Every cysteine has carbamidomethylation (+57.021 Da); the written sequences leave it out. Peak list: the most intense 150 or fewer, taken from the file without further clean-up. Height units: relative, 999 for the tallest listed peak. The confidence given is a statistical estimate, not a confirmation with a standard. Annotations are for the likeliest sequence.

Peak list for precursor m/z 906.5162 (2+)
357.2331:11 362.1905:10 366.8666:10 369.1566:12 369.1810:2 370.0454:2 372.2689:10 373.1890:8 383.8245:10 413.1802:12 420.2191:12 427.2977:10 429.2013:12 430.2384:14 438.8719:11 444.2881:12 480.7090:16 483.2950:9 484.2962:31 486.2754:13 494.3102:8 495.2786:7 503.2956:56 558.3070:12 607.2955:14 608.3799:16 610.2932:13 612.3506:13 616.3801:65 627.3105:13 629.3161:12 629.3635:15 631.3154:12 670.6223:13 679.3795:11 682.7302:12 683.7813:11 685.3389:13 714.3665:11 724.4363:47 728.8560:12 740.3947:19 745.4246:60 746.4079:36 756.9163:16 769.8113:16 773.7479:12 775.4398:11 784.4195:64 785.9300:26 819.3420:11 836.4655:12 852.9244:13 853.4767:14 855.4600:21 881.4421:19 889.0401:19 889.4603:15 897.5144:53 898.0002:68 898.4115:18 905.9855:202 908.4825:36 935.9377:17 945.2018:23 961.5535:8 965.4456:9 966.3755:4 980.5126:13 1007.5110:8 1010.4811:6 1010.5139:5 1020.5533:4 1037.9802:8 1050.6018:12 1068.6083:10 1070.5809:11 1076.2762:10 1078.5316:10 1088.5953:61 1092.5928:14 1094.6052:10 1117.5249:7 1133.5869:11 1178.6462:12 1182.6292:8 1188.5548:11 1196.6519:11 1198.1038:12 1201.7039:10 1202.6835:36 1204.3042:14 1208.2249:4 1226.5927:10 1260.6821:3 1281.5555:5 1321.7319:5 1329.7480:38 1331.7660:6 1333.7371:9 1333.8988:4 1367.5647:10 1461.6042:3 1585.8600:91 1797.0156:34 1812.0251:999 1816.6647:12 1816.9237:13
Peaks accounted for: 503.2956 [y_4] | 616.3801 [y_5] | 745.4246 [y_6] | 1088.5953 [y_8] | 1329.7480 [y_10] | 1585.8600 [y_12] | 483.2950 [b_4] | 724.4363 [b_6] | 853.4767 [b_7] | 1196.6519 [b_9] | 486.2754 [y_4-17] | 1070.5809 [y_8-18] | 784.4195 [y_12-18^2] | 836.4655 [b_7-17] | 1050.6018 [b_8-17] | 1178.6462 [b_9-18] | 897.5144 [parent-18^2] | 898.0002 [parent-17^2] | 1812.0251 [parent]
Putative peptide: LIQQQLEK[+86.0368]ELNTLR - 90%
Modifications: hydroxyisobutyrylation on K8 | Elemental formula: C79H138N22O26 | Backbone bonds with an ion: 7 of 13 | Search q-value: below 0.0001 | Neutral mass: 1811.018 Da

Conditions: The sample analysed here came from Mus musculus. Proteins were digested with trypsin. Acquisition was done on timsTOF Pro. Fragment m/z values are singly charged equivalents where a charge could be assigned, and as recorded otherwise.